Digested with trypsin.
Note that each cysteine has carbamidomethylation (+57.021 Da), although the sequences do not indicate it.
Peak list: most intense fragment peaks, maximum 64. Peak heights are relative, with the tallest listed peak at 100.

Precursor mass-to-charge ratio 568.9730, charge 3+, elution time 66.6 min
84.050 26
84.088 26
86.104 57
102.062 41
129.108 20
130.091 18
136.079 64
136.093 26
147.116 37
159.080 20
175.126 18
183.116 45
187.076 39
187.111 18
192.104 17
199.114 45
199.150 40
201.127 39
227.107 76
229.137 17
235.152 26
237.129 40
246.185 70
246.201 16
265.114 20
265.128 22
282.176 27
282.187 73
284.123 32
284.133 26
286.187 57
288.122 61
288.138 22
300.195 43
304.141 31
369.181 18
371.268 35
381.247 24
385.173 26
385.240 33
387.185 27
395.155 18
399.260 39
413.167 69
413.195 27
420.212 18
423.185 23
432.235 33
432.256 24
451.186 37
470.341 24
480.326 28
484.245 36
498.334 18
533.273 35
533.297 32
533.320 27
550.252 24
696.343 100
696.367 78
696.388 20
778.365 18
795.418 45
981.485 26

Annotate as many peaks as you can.
696.37: y6; 246.19: y2; 413.17: internal PEGE; 136.08: imm(Y); 288.12: internal TGE; 183.12: b2-H2O; 795.42: y7; 300.20: b3; 399.26: b4; 201.13: b2; 147.12: y1; 451.19: internal YTGE; 371.27: a4; 432.24: y4; 284.12: internal PEG; 533.30: y5; 480.33: b5-H2O; 282.18: b3-H2O; 387.19: internal TGEV; 981.49: y9; 381.25: b4-H2O; 470.34: a5; 498.33: b5; 130.09: y1-NH3

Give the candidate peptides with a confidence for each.
- ISVVVPEGEVYTGEVK: high, 99%

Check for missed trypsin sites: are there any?
No missed cleavages.

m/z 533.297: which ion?
Ion y5 is the peak at m/z 533.297: the last 5 residues (TGEVK), charge 1+.